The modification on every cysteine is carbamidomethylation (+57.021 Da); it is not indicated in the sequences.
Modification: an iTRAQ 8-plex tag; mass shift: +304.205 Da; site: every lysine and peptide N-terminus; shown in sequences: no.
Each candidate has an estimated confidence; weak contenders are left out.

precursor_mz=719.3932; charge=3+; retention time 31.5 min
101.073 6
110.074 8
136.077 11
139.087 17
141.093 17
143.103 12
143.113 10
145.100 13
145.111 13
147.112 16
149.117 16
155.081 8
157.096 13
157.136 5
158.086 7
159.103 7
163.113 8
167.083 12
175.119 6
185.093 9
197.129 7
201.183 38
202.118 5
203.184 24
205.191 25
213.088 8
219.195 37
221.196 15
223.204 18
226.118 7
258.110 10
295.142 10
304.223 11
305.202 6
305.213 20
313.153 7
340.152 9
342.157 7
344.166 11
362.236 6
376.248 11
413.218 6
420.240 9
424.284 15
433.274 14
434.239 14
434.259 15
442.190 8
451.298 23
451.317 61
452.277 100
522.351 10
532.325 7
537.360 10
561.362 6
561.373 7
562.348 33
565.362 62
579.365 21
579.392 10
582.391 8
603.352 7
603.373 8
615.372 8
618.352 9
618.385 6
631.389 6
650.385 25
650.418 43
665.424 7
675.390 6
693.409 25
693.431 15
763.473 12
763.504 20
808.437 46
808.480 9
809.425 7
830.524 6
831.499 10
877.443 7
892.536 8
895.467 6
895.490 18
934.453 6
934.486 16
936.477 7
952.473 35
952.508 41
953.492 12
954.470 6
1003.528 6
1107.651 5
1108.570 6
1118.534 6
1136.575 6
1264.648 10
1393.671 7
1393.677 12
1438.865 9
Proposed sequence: FLQDSGPSQELAQK (confidence 99%)
Mods: only the fixed ones
Formula: C81[13C]14H154N24[15N]2O30
Theoretical neutral mass: 2155.1735 Da
Matched intensity: 39%
Cleavages seen: 12 of 13
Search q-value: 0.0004
Taxon: Felis catus
Observed mass: 2155.158 Da
Fragment assignments:
- b1, 452.277
- b2, 565.362
- y1, 451.317
- b4, 808.437
- y3, 650.418
- b6, 952.508
- y2-17, 562.348
- y4, 763.504
- cleaved tag, 305.213
- b5, 895.490
- b6-18, 934.486
- b3, 693.431
- a1, 424.284
- b10, 1393.677
- a2, 537.360
- b9, 1264.648
- y5, 892.536
- internal PSQE, 442.190
- a3, 665.424
- b8, 1136.575
- y2-18, 561.362
- y7, 1107.651

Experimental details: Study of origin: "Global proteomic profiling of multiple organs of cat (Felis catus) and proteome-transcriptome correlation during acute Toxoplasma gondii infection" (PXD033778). Taxon: Felis catus. For digestion, trypsin was used. The peptides were measured on TripleTOF 5600.